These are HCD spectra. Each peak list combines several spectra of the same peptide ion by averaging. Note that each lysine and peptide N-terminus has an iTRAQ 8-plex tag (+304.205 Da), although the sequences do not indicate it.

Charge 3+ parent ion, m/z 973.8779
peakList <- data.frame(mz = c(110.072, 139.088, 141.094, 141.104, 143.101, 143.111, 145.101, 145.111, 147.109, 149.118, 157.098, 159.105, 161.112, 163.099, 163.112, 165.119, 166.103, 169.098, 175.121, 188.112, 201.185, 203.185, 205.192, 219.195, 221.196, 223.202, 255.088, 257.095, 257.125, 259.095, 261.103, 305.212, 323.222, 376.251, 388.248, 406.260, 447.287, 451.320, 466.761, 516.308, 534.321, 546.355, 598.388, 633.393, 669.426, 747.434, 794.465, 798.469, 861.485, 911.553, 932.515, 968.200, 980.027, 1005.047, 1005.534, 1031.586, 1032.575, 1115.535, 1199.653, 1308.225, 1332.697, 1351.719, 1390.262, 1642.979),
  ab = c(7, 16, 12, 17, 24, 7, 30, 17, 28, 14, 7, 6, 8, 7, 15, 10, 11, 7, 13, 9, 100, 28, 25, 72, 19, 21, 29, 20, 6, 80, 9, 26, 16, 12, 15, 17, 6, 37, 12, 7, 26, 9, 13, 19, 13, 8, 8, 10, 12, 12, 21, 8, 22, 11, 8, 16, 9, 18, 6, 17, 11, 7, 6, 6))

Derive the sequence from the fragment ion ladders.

The neutral mass is 2918.612 Da for the 3+ precursor at m/z 973.8779.

y series | from C-terminus | start H2O + H+ (19.018):
y1 451.320: +432.302 = K(+304.21)
y2 598.388: +147.068 = F
y3 669.426: +71.038 = A
y4 798.469: +129.043 = E
y5 911.553: +113.084 = L/I
End of the y ladder to MH+: 2008.07 = unidentified residues

b ladder from the N-terminus, baseline proton = 1.007:
b1 406.260: +405.253 = T with the terminal +304.21
b2 534.321: +128.061 = Q
b3 633.393: +99.072 = V
b4 747.434: +114.041 = N
b5 861.485: +114.051 = N
b6 932.515: +71.030 = A
b7 1031.586: +99.071 = V

From b 1031.586, y 911.553 and the neutral mass: 977.49 = unidentified residues

Sequence with mass gaps: TQVNNAV(977.49 Da)LEAFK. L is written for L/I.

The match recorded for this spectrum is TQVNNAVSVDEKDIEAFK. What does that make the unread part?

SVDEK[iTRAQ8plex]D weighs 977.497, for the gap of 977.49.
Peptide mass: 2918.612 Da (calculated).

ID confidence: 99%
Explained peaks:
m/z 451.320: y1+ +K
m/z 598.388: y2+ +F
m/z 669.426: y3+ +A
m/z 798.469: y4+ +E
m/z 911.553: y5+ +I
m/z 794.465: y8++ +EKD
m/z 406.260: b1+ +T
m/z 534.321: b2+ +Q
m/z 633.393: b3+ +V
m/z 747.434: b4+ +N
m/z 861.485: b5+ +N
m/z 932.515: b6+ +A
m/z 1031.586: b7+ +V
m/z 1005.047: b13++
m/z 516.308: b2-H2O+
m/z 968.200: precursor-NH3+++
m/z 305.212: cleaved tag
m/z 1005.534: b13++ isotope
m/z 1032.575: b7+ isotope